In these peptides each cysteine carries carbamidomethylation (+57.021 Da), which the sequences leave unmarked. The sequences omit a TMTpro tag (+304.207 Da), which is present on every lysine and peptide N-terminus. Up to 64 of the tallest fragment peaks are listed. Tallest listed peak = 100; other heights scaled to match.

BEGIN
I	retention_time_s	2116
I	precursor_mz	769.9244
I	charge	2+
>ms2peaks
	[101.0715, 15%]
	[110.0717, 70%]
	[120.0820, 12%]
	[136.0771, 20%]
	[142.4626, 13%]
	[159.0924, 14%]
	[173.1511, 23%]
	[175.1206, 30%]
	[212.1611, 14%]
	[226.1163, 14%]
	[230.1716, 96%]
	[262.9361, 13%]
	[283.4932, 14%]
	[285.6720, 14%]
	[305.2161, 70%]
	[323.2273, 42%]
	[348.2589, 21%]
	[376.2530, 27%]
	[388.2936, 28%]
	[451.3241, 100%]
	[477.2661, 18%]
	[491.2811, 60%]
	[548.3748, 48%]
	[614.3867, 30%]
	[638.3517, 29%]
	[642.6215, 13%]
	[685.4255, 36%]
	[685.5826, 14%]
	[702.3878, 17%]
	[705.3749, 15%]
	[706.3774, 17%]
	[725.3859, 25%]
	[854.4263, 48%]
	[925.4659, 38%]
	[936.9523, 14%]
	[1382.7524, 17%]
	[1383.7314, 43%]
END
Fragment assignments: 451.3241 = y1 +K, 614.3867 = y2 +Y, 685.4255 = y3 +A, 376.2530 = b1 +A, 491.2811 = b2 +D, 638.3517 = b3 +F, 725.3859 = b4 +S, 854.4263 = b5 +E, 925.4659 = b6 +A, 348.2589 = a1, 120.0820 = immonium F, 136.0771 = immonium Y, 305.2161 = tag ion
Best hit: ADFSEAYK
Confidence in the match: firm
Modifications: only the fixed ones
Chemical formula: C58[13C]14H109N11[15N]4O21
Calculated monoisotopic mass: 1537.8274 Da
Precursor error: +4.5 ppm
Intensity explained: 45%
Bonds covered: 7 of 7
Taxon: Mus musculus

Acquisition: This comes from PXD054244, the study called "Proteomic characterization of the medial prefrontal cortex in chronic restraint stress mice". The sample derives from Mus musculus. Sample details: material: medial prefrontal cortex. Digestion was done with trypsin. Instrument of acquisition: Orbitrap Fusion Lumos.